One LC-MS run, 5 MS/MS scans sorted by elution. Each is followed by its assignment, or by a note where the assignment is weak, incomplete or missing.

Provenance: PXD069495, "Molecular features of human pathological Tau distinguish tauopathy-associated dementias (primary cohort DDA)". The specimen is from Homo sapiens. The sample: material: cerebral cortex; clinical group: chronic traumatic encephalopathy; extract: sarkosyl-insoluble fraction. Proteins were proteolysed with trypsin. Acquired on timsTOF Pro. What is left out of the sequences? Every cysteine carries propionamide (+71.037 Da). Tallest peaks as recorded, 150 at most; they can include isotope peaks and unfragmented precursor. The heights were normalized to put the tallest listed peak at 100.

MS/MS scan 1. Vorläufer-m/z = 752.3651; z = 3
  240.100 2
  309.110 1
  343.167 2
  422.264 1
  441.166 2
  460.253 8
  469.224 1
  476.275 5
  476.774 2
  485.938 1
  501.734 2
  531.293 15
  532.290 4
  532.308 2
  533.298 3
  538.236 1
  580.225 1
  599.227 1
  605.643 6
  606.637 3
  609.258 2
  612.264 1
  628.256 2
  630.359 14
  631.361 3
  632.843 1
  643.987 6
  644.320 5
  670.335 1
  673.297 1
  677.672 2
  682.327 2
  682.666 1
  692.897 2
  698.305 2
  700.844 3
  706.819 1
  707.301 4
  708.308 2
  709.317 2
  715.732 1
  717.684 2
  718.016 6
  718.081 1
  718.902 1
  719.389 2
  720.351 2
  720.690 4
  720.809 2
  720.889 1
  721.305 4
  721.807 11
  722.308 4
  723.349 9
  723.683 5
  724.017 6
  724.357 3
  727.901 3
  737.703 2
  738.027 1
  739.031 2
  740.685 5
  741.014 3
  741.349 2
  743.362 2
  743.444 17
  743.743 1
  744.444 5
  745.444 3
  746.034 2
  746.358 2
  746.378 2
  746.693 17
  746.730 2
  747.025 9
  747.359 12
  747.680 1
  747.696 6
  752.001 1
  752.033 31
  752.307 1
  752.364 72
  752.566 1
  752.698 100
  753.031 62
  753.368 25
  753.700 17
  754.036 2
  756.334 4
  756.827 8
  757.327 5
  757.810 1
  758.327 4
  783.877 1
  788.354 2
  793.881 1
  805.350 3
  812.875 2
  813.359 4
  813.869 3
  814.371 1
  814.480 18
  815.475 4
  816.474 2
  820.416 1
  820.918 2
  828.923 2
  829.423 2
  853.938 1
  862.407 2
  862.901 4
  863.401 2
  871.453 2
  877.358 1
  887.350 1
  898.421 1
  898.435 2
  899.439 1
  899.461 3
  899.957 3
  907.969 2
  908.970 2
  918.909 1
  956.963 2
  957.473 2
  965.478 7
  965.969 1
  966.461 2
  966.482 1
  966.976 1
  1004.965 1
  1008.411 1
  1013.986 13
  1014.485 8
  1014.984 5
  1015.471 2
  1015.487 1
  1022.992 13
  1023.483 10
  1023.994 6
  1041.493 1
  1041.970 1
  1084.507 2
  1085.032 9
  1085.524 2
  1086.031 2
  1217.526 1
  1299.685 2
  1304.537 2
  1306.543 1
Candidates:
  N(-nh3)IDDGTSDRPYSHALVAGIDR 75%
  another sequence or form 25%
Labelled peaks:
mz,ion
309.110,b3-NH3
441.166,b4
460.253,y4
476.275,y9(2+)
476.774,y9(2+)+i
531.293,y5
599.227,b6
609.258,b11(2+)
630.359,y6
631.361,y6+i
643.987,y18(3+)
644.320,y18(3+)+i
682.327,y19(3+)
682.666,y19(3+)+i
718.902,y13-H2O(2+)
719.389,y13-NH3(2+)
721.305,b13(2+)
727.901,y13(2+)
743.444,y7
744.444,y7+i
745.444,y7+2i
746.358,precursor-H2O(3+)
746.693,precursor-NH3(3+)
747.025,precursor-NH3(3+)+i
747.359,precursor-NH3(3+)+2i
747.696,precursor-NH3(3+)+3i
752.364,precursor(3+)
752.698,precursor(3+)+i
753.031,precursor(3+)+2i
753.368,precursor(3+)+3i
756.827,b14(2+)
757.327,b14(2+)+i
813.359,b15(2+)
814.480,y8
820.416,y15-NH3(2+)
820.918,y15-NH3(2+)+i
828.923,y15(2+)
829.423,y15(2+)+i
862.901,b16(2+)
863.401,b16(2+)+i
898.421,b17(2+)
899.461,y17-NH3(2+)
899.957,y17-NH3(2+)+i
907.969,y17(2+)
956.963,y18-NH3(2+)
965.478,y18(2+)
1013.986,y19-H2O(2+)
1014.485,y19-H2O(2+)+i
1014.984,y19-H2O(2+)+2i
1015.487,y19-H2O(2+)+3i
1022.992,y19(2+)
1217.526,b11
1304.537,b12

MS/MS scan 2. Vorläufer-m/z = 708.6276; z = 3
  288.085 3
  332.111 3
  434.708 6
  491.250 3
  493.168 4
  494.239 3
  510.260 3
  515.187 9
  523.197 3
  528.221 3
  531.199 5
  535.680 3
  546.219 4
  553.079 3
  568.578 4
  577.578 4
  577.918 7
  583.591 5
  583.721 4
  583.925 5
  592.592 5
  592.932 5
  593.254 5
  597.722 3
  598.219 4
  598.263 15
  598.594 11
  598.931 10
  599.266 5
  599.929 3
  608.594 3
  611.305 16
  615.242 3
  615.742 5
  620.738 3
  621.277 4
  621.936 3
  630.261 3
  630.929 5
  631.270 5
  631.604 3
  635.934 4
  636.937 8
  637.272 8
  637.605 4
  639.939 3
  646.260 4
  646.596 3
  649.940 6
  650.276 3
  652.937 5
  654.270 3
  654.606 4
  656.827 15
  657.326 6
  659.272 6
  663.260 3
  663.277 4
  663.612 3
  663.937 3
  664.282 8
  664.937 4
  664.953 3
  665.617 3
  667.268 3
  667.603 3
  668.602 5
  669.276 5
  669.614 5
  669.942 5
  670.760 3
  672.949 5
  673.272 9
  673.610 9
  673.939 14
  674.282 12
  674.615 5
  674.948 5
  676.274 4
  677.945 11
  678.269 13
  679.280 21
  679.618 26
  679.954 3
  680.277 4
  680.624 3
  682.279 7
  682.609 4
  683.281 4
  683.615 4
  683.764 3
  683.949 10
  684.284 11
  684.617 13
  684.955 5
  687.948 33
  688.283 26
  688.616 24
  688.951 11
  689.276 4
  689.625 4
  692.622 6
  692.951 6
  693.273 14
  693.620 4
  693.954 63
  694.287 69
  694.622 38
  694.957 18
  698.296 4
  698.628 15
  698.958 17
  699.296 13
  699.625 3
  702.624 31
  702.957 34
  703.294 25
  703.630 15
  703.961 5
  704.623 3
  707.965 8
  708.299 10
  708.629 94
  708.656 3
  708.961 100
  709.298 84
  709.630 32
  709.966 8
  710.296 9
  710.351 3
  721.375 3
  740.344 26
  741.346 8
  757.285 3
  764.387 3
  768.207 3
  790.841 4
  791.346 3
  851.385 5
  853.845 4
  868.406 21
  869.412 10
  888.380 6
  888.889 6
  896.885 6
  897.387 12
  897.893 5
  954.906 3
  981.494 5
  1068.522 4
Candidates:
  DTDPDSKPFSLQETYEAK + an iron(III) ion in place of three protons (+52.911 Da) (site open) 90%
Labelled peaks:
mz,ion
332.111,b3
434.708,y7(2+)
491.250,y8(2+)
510.260,y4
598.263,y15(3+)
598.594,y15(3+)+i
598.931,y15(3+)+2i
599.266,y15(3+)+3i
611.305,y5
656.827,y11(2+)
657.326,y11(2+)+i
683.764,b12-H2O(2+)
702.624,precursor-H2O(3+)
702.957,precursor-H2O(3+)+i
703.294,precursor-H2O(3+)+2i
703.630,precursor-H2O(3+)+3i
708.629,precursor(3+)
708.961,precursor(3+)+i
709.298,precursor(3+)+2i
709.630,precursor(3+)+3i
740.344,y6
741.346,y6+i
757.285,b13(2+)
764.387,y13(2+)
851.385,y7-NH3
868.406,y7
869.412,y7+i
888.380,y15-NH3(2+)
888.889,y15-NH3(2+)+i
896.885,y15(2+)
897.387,y15(2+)+i
897.893,y15(2+)+2i
981.494,y8
1068.522,y9

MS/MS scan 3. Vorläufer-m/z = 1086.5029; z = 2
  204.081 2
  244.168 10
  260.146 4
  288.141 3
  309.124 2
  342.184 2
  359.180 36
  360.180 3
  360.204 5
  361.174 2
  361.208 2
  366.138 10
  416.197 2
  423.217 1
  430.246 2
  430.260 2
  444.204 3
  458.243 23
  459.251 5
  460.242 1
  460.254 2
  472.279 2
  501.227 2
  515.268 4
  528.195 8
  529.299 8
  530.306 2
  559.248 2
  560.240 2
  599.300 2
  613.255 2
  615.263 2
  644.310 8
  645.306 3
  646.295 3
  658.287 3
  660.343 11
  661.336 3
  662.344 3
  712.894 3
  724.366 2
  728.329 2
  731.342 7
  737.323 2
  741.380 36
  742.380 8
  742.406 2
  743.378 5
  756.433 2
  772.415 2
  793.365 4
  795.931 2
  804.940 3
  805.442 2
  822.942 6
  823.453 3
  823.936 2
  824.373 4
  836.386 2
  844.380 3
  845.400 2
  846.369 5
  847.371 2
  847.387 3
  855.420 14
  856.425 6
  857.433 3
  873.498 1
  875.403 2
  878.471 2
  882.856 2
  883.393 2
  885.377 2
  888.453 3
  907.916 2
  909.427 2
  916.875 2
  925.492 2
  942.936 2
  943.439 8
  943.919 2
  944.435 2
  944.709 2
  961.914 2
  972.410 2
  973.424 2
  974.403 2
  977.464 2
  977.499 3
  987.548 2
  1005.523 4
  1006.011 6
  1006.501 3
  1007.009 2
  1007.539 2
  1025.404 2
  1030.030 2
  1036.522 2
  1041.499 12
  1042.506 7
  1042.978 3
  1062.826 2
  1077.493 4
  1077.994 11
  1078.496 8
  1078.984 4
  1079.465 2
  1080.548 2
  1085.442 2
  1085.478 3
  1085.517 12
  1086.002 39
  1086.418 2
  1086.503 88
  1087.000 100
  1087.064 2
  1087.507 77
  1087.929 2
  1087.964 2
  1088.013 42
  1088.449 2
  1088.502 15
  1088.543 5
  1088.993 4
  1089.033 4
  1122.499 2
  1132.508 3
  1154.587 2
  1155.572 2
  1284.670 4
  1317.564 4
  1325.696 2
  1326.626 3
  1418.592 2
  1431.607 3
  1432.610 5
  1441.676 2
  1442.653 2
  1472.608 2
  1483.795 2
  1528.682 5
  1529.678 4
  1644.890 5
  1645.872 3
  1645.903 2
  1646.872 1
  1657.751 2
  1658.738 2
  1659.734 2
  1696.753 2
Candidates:
  CIAVGESDGS(fo)IWNPDGIDPK 90%
Theoretical neutral mass: 2170.9841 Da; Backbone bonds with an ion: 15 of 19; Residues the ladder does not order: C1-I2, G9-S10, I17-D18, P19-K20
Labelled peaks:
mz,ion
244.168,y2
260.146,a2
288.141,b2
359.180,b3
360.180,b3+i
458.243,b4
459.251,b4+i
460.254,b4+2i
472.279,y4
515.268,b5
529.299,y5
530.306,y5+i
644.310,b6
724.366,y7-NH3
731.342,b7
741.380,y7
742.380,y7+i
743.378,y7+2i
846.369,b8
847.371,b8+i
855.420,y8
856.425,y8+i
857.433,y8+2i
885.377,b9-H2O
942.936,y18(2+)
1041.499,y9
1042.506,y9+i
1077.493,precursor-H2O(2+)
1077.994,precursor-NH3(2+)
1078.496,precursor-NH3(2+)+i
1086.503,precursor(2+)
1087.000,precursor(2+)+i
1087.507,precursor(2+)+2i
1088.013,precursor(2+)+3i
1154.587,y10
1317.564,b12
1326.626,y12
1431.607,b13
1441.676,y13
1528.682,b14
1529.678,b14+i
1657.751,y15
1696.753,y16-H2O

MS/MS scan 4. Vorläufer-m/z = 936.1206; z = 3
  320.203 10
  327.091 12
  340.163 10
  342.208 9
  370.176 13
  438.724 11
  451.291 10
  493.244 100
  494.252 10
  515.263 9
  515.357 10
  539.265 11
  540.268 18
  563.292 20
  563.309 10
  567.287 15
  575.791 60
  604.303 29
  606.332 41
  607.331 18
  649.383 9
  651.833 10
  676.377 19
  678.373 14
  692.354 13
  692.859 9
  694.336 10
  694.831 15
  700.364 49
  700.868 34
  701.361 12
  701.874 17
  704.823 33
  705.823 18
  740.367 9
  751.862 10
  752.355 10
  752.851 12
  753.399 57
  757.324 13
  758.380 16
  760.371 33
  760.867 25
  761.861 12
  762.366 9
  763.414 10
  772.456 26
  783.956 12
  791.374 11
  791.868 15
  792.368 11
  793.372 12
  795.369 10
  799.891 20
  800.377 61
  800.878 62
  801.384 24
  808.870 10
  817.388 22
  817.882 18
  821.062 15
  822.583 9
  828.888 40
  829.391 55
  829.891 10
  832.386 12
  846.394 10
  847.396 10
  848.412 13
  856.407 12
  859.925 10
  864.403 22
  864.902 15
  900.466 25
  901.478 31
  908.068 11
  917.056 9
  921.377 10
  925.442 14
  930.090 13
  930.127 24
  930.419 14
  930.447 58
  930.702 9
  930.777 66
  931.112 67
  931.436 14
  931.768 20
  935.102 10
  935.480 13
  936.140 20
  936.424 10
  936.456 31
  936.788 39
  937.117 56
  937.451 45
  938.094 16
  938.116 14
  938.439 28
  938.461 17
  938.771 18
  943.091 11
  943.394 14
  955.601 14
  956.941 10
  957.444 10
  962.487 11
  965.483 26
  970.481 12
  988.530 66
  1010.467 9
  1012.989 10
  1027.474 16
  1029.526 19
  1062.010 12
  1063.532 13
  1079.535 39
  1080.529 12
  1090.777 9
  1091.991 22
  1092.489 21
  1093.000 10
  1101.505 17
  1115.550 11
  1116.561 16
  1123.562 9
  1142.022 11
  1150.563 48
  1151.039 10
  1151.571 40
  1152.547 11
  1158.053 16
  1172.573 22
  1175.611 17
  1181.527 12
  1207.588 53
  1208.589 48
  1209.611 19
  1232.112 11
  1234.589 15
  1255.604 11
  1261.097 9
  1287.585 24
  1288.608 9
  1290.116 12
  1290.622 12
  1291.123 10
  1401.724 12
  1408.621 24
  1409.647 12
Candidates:
  HTGPGILSMANAGPNTN(deam)GSQFFICTAK 98%
Theoretical neutral mass: 2805.3214 Da; Backbone bonds with an ion: 17 of 26; Taxon: Homo sapiens; Residues the ladder does not order: H1-I6, S19-Q20, C24-K27
Labelled peaks:
mz,ion
340.163,int. NAGP
438.724,b9-H2O(2+)
493.244,y4
494.252,y4+i
540.268,b11(2+)
563.292,b6
575.791,b12(2+)
604.303,b13(2+)
606.332,y5
607.331,y5+i
676.377,b7
694.831,y12(2+)
751.862,y13(2+)
753.399,y6
760.371,b16(2+)
760.867,b16(2+)+i
763.414,b8
791.374,y14-H2O(2+)
791.868,y14-NH3(2+)
792.368,y14-NH3(2+)+i
800.377,y14(2+)
800.878,y14(2+)+i
801.384,y14(2+)+2i
808.870,b17-H2O(2+)
828.888,y15(2+)
829.391,y15(2+)+i
829.891,y15(2+)+2i
846.394,b18(2+)
864.403,y16(2+)
864.902,y16(2+)+i
900.466,y7
930.127,precursor-H2O(3+)
930.447,precursor-NH3(3+)
930.777,precursor-NH3(3+)+i
931.112,precursor-NH3(3+)+2i
956.941,y18(2+)
957.444,y18(2+)+i
965.483,b10
1027.474,b21(2+)
1079.535,b11
1080.529,b11+i
1091.991,b22-H2O(2+)
1092.489,b22-H2O(2+)+i
1115.550,y9
1150.563,b12
1151.571,b12+i
1172.573,y10
1207.588,b13
1208.589,b13+i
1287.585,y11

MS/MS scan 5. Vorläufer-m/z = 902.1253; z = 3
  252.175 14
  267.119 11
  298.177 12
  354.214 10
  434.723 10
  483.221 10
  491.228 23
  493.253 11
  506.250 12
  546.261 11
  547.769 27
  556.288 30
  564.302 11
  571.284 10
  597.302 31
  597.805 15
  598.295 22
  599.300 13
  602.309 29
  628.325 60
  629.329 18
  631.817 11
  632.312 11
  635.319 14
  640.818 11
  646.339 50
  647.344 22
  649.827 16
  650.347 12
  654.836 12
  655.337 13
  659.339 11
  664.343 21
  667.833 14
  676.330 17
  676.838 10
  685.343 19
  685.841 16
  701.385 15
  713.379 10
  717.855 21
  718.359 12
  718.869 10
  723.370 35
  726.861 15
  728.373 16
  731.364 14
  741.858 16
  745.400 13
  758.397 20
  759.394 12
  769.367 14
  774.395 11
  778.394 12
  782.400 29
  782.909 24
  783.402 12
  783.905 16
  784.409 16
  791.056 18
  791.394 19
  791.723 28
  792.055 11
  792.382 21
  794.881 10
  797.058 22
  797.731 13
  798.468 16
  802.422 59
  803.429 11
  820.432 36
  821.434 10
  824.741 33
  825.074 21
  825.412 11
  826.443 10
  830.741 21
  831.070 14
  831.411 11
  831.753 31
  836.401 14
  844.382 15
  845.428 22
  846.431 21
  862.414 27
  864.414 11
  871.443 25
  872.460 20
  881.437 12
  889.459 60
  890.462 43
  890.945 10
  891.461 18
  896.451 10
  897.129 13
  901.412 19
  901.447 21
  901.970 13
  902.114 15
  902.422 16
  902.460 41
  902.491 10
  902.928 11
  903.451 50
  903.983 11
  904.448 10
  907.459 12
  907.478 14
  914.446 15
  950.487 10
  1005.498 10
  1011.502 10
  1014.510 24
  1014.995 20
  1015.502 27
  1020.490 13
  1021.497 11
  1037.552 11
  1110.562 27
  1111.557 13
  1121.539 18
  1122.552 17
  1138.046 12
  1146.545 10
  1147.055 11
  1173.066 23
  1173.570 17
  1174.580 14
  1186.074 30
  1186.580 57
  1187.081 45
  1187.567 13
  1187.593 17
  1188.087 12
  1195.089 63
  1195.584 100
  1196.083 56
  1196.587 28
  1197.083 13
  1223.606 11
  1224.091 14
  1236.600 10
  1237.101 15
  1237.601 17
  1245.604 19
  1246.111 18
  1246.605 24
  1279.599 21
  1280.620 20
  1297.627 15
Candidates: unassigned